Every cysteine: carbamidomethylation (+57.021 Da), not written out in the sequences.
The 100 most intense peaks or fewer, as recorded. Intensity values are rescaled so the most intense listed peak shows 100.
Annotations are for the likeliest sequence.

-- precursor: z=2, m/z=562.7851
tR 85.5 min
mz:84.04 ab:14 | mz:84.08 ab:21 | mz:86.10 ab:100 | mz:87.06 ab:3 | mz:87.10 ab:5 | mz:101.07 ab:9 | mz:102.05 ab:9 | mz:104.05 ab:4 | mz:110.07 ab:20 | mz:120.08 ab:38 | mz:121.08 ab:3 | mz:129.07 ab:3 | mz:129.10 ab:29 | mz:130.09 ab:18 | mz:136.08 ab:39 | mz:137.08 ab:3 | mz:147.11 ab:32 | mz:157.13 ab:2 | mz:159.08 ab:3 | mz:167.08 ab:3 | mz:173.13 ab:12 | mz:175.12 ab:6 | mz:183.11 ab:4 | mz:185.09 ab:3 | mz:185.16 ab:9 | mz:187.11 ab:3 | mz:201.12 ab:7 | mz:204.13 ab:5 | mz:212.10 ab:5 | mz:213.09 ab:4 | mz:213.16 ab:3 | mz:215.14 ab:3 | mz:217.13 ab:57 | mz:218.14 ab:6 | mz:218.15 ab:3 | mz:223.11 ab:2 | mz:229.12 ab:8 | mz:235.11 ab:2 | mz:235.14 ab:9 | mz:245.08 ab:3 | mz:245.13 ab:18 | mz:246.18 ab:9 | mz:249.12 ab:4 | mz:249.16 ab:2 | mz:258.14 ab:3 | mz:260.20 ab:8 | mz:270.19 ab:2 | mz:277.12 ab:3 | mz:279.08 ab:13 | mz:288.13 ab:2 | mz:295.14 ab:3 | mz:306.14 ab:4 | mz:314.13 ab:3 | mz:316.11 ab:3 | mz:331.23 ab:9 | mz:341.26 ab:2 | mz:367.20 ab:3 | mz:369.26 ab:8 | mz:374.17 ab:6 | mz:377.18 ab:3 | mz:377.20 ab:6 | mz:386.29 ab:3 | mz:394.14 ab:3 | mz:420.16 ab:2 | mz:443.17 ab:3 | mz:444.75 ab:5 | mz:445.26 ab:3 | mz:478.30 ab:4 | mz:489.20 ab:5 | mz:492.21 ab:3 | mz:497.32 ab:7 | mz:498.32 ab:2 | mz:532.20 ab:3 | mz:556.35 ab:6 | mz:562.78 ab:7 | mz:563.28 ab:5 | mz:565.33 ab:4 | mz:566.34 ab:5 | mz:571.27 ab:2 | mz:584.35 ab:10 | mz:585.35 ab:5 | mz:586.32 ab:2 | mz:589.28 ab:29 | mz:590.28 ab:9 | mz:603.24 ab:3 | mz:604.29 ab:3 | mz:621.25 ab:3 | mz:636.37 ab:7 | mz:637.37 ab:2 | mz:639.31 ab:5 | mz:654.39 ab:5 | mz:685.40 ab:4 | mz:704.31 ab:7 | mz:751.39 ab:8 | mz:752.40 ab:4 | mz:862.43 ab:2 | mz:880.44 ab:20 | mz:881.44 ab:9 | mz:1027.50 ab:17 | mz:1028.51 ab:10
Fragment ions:
* 147.11 = y1 +K
* 260.20 = y2 +L
* 331.23 = y3 +A
* 478.30 = y4 +F
* 565.33 = y5 +S
* 636.37 = y6 +A
* 751.39 = y7 +D
* 880.44 = y8 +E
* 1027.50 = y9 +F
* 245.13 = b2 +PF
* 374.17 = b3 +E
* 489.20 = b4 +D
* 129.10 = y1-H2O
* 130.09 = y1-NH3
* 367.20 = y7-H2O++
* 862.43 = y8-H2O
* 217.13 = a2
* 562.78 = p++
* 159.08 = int. AS
* 235.11 = int. SF
* 245.08 = int. ED
* 249.12 = int. FE-CO
* 277.12 = int. FE
* 288.13 = int. ASF-H2O
* 306.14 = int. ASF
* 316.11 = int. EDA
* 377.18 = int. ASFA
* 84.04 = Imm-E-H2O
* 84.08 = Imm-K-NH3
* 86.10 = Imm-L/I
* 102.05 = Imm-E
* 120.08 = Imm-F
* 87.10 = Imm-L/I isotope
* 121.08 = Imm-F isotope
* 218.14 = a2 isotope
* 563.28 = p++ isotope
* 637.37 = y6 isotope
* 752.40 = y7 isotope
* 881.44 = y8 isotope
* 1028.51 = y9 isotope
Top hit: PFEDASFALK
Est. probability: 0.99
PTMs: none | Molecular formula: C53H77N11O16 | Precursor error: +0.6 ppm | Intensity explained: 59% | Bond coverage: 9 of 9 | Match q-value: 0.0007 | Residues the ladder does not order: none

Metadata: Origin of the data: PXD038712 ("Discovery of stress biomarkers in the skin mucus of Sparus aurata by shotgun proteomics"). Species: Sparus aurata. Cleaved with trypsin. Source instrument: Q Exactive.